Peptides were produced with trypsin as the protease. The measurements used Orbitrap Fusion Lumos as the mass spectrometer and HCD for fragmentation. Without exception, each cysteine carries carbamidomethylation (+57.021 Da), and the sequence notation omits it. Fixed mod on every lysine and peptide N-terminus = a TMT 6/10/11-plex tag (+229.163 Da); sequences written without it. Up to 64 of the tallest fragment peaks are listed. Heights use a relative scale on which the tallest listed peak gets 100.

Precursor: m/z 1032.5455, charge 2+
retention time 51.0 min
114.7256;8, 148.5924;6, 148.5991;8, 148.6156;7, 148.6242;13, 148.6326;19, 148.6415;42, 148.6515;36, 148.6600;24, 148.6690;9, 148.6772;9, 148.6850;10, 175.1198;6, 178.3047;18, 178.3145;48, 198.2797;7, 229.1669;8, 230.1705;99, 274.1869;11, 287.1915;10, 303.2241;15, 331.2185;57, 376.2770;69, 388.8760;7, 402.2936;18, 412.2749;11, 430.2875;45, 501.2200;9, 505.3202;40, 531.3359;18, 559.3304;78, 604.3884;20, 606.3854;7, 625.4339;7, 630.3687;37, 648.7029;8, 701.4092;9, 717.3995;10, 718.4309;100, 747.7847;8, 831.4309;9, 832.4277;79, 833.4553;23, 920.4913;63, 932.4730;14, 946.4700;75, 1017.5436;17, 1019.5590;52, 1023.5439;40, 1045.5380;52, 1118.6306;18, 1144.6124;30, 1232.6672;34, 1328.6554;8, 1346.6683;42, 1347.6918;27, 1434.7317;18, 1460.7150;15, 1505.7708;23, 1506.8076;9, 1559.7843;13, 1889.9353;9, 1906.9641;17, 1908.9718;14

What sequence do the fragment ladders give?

With a charge of 2+, the precursor at m/z 1032.5455 amounts to 2063.076 Da as a neutral molecule.

Starting from water plus a proton (19.018), the y series reads from the C-terminus:
y1 376.2770: +357.2592 = K(+229.16)
y2 505.3202: +129.0432 = E
y3 604.3884: +99.0682 = V
y4 718.4309: +114.0425 = N
y5 833.4553: +115.0244 = D
y6 920.4913: +87.0360 = S
y7 1019.5590: +99.0677 = V
y8 1118.6306: +99.0716 = V
y9 1232.6672: +114.0366 = N
y10 1347.6918: +115.0246 = D
y11 1434.7317: +87.0399 = S
y12 1505.7708: +71.0391 = A
Remaining mass between the last y ion and MH+: 558.31 = unidentified residues

Series: b; read from: N-terminus; start: a proton (1.007):
b1 331.2185: +330.2112 = T with the terminal +229.16
b2 430.2875: +99.0690 = V
b3 559.3304: +129.0429 = E
b4 630.3687: +71.0383 = A
b5 717.3995: +87.0308 = S
b6 832.4277: +115.0282 = D
b7 946.4700: +114.0423 = N
b8 1045.5380: +99.0680 = V
b9 1144.6124: +99.0744 = V
b11 1346.6683: +202.0559 = a gap, perhaps D + S
b12 1460.7150: +114.0467 = N
b13 1559.7843: +99.0693 = V
Taking water and the last b ion from MH+ leaves 486.29 = a gap, perhaps E + K(+229.16)

The matching peptide is TVEASDNVVSDNVEK; 2063.079 Da is its calculated mass.

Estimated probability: 0.99
Peak identities: cleaved tag (230.1705), a1 (303.2241), b1 (331.2185), y1 (376.2770), a2 (402.2936), b2-H2O (412.2749), b2 (430.2875), y2 (505.3202), a3 (531.3359), b3 (559.3304), y3 (604.3884), b4 (630.3687), y4-NH3 (701.4092), b5 (717.3995), y4 (718.4309), b6 (832.4277), y5 (833.4553), y6 (920.4913), b7 (946.4700), a8 (1017.5436), y7 (1019.5590), p-H2O²⁺ (1023.5439), b8 (1045.5380), y8 (1118.6306), b9 (1144.6124), y9 (1232.6672), b11-H2O (1328.6554), b11 (1346.6683), y10 (1347.6918), y11 (1434.7317), b12 (1460.7150), y12 (1505.7708), b13 (1559.7843)